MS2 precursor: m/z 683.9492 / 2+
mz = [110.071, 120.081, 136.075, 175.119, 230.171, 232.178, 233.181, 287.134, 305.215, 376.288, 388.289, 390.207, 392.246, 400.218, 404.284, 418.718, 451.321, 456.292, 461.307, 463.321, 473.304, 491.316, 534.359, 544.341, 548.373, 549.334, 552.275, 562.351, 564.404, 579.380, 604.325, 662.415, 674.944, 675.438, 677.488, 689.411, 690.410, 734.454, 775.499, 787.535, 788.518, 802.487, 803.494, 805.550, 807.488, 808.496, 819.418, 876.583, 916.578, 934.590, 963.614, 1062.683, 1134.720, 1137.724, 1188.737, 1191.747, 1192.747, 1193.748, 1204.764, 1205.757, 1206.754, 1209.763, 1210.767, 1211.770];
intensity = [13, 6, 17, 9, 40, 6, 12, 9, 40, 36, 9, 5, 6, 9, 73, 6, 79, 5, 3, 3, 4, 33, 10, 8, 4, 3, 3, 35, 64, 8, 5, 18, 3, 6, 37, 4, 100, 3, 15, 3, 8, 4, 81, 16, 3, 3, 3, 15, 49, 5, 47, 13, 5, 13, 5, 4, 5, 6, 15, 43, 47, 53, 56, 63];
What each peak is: 287.134 internal SAQ | 305.215 tag ion | 376.288 a(1) | 400.218 internal SAQI | 404.284 b(1) | 451.321 y(1) | 463.321 a(2) | 473.304 b(2)-18 | 491.316 b(2) | 534.359 a(3) | 544.341 b(3)-18 | 562.351 b(3) | 564.404 y(2) | 662.415 a(4) | 674.944 precursor-18^2+ | 675.438 precursor-17^2+ | 677.488 y(3) | 690.410 b(4) | 775.499 a(5) | 787.535 y(4)-18 | 788.518 y(4)-17 | 803.494 b(5) | 805.550 y(4) | 876.583 y(5) | 916.578 b(6) | 963.614 y(6)
Potential peptides:
  [TMTpro]-VSAQILK[TMTpro] | very high
Modifications: a TMTpro tag on the N-terminus and a TMTpro tag on K7 | Formula: C50[13C]14H113N11[15N]4O16 | Precursor error: -0.2 ppm | Intensity explained: 61% | Bond coverage: 6 of 6 | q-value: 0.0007 | Taxon: Homo sapiens | Measured neutral mass: 1365.884 Da | Order not shown by the fragments: none

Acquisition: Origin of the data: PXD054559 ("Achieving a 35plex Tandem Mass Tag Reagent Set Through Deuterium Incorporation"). Sample source (organism): Homo sapiens. Sample details: material: cells. Enzyme used for proteolysis: trypsin. Dissociation method: HCD.